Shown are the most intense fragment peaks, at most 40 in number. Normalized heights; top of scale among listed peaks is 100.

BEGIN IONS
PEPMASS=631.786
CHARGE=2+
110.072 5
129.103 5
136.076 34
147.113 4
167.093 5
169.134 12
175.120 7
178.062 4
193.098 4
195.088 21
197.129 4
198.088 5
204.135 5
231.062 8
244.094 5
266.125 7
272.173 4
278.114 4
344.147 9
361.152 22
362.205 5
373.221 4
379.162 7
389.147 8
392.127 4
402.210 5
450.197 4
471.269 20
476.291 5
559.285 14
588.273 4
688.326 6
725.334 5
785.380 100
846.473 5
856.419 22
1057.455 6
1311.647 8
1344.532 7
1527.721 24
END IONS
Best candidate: EGGYAPEGETPR
ID confidence: firm, 99%
Other possibilities: -
Calculated monoisotopic mass: 1261.5575 Da; Bond coverage: 8 of 11; Protein: Small ribosomal subunit protein uS4 (rpsD, A0ABY3ZAN9)
Ion assignments: 175.120 y1, 272.173 y2, 373.221 y3, 559.285 y5, 688.326 y6, 785.380 y7, 856.419 y8, 244.094 b3, 389.147 b4-H2O, 278.114 internal GGY, 136.076 imm Y

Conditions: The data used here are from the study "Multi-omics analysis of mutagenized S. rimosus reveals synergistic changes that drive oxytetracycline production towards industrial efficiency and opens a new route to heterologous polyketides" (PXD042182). The analysed material came from Streptomyces rimosus subsp. rimosus. The sample: material: cells. Enzymatic digestion was performed using trypsin. Instrument = Q Exactive HF. Note that fragments of known charge are reported as if singly charged.